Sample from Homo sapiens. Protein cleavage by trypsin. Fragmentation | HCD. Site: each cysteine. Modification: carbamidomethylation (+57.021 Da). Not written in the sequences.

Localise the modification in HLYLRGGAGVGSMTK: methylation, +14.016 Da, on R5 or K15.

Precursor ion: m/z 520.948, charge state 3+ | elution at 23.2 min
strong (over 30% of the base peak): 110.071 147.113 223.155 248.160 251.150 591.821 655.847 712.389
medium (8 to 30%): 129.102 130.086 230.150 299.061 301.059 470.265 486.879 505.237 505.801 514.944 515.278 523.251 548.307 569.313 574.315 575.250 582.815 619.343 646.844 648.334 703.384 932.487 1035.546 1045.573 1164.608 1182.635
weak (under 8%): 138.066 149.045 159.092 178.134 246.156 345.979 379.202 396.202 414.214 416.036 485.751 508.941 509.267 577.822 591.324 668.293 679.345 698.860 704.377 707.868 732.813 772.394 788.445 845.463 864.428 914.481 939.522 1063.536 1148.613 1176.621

There is a fit between y1 at 147.113, y2 at 248.160 and b12++ at 591.821 and R5, and none between y1 at 147.113, y2 at 248.160 and b12++ at 591.821 and K15. Site: R5. Peptide: HLYLR(+14.02)GGAGVGSMTK.

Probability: 0.99
Matched peaks: [(110.071, "immonium H"), (129.102, "y1-H2O"), (130.086, "y1-NH3"), (147.113, "y1"), (223.155, "a2"), (230.150, "y2-H2O"), (248.160, "y2"), (251.150, "b2"), (379.202, "y3"), (396.202, "b3-H2O"), (414.214, "b3"), (470.265, "b9++"), (514.944, "parent-H2O+++"), (515.278, "parent-NH3+++"), (523.251, "y5"), (548.307, "b11++"), (574.315, "y12++"), (582.815, "b12-H2O++"), (591.821, "b12++"), (646.844, "y13-H2O++"), (648.334, "b13-H2O++"), (655.847, "y13++"), (679.345, "y7"), (698.860, "b14-H2O++"), (703.384, "y14-H2O++"), (707.868, "b14++"), (712.389, "y14++"), (864.428, "y10"), (939.522, "b9"), (1182.635, "b12")]